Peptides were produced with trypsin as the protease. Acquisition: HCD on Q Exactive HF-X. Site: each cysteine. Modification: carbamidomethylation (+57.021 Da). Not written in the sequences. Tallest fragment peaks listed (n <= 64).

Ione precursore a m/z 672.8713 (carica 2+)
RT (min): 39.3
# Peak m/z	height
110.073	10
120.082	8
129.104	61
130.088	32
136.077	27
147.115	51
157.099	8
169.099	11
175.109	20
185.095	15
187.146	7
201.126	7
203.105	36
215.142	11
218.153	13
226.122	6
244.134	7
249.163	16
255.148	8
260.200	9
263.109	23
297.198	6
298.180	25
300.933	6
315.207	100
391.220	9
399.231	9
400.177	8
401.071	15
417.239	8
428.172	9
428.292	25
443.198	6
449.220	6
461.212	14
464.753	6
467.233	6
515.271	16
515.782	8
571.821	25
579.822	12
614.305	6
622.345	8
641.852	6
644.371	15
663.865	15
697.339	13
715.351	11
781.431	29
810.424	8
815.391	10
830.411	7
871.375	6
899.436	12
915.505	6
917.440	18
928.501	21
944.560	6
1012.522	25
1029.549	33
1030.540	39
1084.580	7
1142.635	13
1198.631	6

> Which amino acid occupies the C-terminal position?
Lysine (K).

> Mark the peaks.
| m/z | ion |
|---|---|
| 147.115 | y(1) |
| 218.153 | y(2) |
| 315.207 | y(3) |
| 428.292 | y(4) |
| 644.371 | y(6) |
| 781.431 | y(7) |
| 391.220 | y(7)^2 |
| 928.501 | y(8) |
| 464.753 | y(8)^2 |
| 1029.549 | y(9) |
| 1142.635 | y(10) |
| 571.821 | y(10)^2 |
| 622.345 | y(11)^2 |
| 203.105 | b(2) |
| 417.239 | b(4) |
| 830.411 | b(7) |
| 917.440 | b(8) |
| 1030.540 | b(9) |
| 1198.631 | b(11) |
| 129.104 | y(1)-H2O |
| 130.088 | y(1)-NH3 |
| 201.126 | y(2)-NH3 |
| 297.198 | y(3)-H2O |
| 185.095 | b(2)-H2O |
| 298.180 | b(3)-H2O |
| 399.231 | b(4)-H2O |
| 899.436 | b(8)-H2O |
| 1012.522 | b(9)-H2O |
| 175.109 | a(2) |
| 663.865 | precursor-H2O^2 |
| 169.099 | int. PA |
| 187.146 | int. TI-CO |
| 215.142 | int. TI |
| 467.233 | int. HESI |
| 110.073 | Imm-H |
| 120.082 | Imm-F |

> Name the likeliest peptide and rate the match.
#1 TTITFHESIPAK (secure)

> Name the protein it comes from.
Class I SAM-dependent methyltransferase (CKN69_03590, A0A2R7ZTL5, Carnobacterium divergens), residues 38 to 49.

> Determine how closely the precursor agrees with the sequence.
The mass error is +14.5 ppm, as the calculated m/z is 672.8615.

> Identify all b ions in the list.
b2, b4, b7, b8, b9 and b11.